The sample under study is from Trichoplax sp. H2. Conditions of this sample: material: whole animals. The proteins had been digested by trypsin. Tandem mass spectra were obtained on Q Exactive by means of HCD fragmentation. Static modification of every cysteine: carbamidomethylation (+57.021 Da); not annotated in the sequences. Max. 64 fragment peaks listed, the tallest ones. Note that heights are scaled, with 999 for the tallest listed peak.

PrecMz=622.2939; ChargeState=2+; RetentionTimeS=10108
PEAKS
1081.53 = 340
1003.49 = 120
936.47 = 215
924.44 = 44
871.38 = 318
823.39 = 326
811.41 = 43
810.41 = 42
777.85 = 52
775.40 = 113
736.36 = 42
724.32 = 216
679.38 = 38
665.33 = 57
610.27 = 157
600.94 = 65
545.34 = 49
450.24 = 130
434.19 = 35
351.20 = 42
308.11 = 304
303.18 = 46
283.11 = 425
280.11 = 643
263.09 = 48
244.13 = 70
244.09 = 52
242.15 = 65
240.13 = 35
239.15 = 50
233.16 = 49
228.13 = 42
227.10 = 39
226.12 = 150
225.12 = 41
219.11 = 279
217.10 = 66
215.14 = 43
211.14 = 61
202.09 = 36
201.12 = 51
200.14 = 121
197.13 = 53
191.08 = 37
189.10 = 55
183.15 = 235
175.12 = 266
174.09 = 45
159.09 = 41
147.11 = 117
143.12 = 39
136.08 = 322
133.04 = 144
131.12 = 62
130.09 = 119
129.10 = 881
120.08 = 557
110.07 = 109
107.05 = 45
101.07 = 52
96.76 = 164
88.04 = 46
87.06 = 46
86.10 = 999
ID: CFLSAANEGFK
Estimated confidence: 0.99
Also possible: -
Modified residues: only the fixed ones | Elemental formula: C55H82N14O17S | Calculated mass: 1242.5703 Da | Bonds covered: 6 of 10 | Precursor neutral mass: 1242.573 Da | Order not shown by the fragments: C1-F2, A6-E8, G9-F10
What each peak is: 86.10 imm. L/I, 87.06 imm. N, 120.08 imm. F, 129.10 y1-H2O, 130.09 y1-NH3, 133.04 a1, 147.11 y1, 280.11 a2, 308.11 b2, 351.20 y3, 665.33 y6, 736.36 y7, 823.39 y8, 936.47 y9
Likely co-fragmented peptide: M[Oxidation]YDDDKPIFNCFQR/3 at m/z 622.27, with 175.12 y1, 303.18 y2, 450.24 y3, 610.27 y4, 724.32 y5, 871.38 y6, 1081.53 y8